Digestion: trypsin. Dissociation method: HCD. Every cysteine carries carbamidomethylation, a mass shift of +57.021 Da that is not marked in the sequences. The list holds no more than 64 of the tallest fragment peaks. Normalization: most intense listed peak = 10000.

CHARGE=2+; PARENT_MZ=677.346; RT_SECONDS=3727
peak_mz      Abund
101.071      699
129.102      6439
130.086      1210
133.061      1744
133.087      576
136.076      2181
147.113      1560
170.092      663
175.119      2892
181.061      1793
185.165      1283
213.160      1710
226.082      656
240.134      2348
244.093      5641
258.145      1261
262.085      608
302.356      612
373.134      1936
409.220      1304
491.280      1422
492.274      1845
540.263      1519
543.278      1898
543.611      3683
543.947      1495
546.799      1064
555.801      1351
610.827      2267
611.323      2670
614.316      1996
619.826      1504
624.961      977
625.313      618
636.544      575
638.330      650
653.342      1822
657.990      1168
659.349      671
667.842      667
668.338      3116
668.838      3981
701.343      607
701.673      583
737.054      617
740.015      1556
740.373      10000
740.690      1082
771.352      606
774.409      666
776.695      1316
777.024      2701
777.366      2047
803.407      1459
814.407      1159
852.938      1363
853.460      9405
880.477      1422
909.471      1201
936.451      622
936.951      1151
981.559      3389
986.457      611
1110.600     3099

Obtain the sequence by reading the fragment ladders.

From precursor m/z 677.346 and charge 2+, the neutral mass comes to 1352.677 Da.

Beginning at water plus a proton (19.018), read the y ions from the C-terminus:
y1 175.119: +156.101 = R
y3 409.220: +234.101 = possibly A + Y, or F + S, or H + P (order not shown)
y4 540.263: +131.043 = M
y5 653.342: +113.079 = L/I
y6 740.373: +87.031 = S
y7 853.460: +113.087 = L/I
y8 981.559: +128.099 = K
y9 1110.600: +129.041 = E
Going from the last y ion to the whole peptide (MH+): 243.08 = possibly D + Q, or E + N, or G + W (order not shown)

We read the b series from the N-terminus, starting from a proton (1.007):
b2 244.093: +243.086 = possibly D + Q, or E + N, or G + W (order not shown)
b3 373.134: +129.041 = E
b5 614.316: +241.182 = possibly K + L/I (order not shown)
b6 701.343: +87.027 = S

These steps get as far as <243.086>EKLSLM<234.101>R, leaving the gaps open. Any L could be I.

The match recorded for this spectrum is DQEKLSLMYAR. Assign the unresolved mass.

243.086 = DQ (calculated 243.086)
234.101 = YA (calculated 234.100)
Whole peptide: calculated 1352.676 Da, measured 1352.677.

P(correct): 99%
Assigned peaks:
101.07 immonium Q
136.08 immonium Y
175.12 y1
226.08 b2-H2O
240.13 int. EK-H2O
244.09 b2
258.15 int. EK
373.13 b3
409.22 y3
491.28 y8²⁺
540.26 y4
546.80 y9-H2O²⁺
555.80 y9²⁺
610.83 y10-H2O²⁺
611.32 y10-NH3²⁺
614.32 b5
619.83 y10²⁺
653.34 y5
668.34 precursor-H2O²⁺
668.84 precursor-NH3²⁺
701.34 b6
740.37 y6
853.46 y7
981.56 y8
1110.60 y9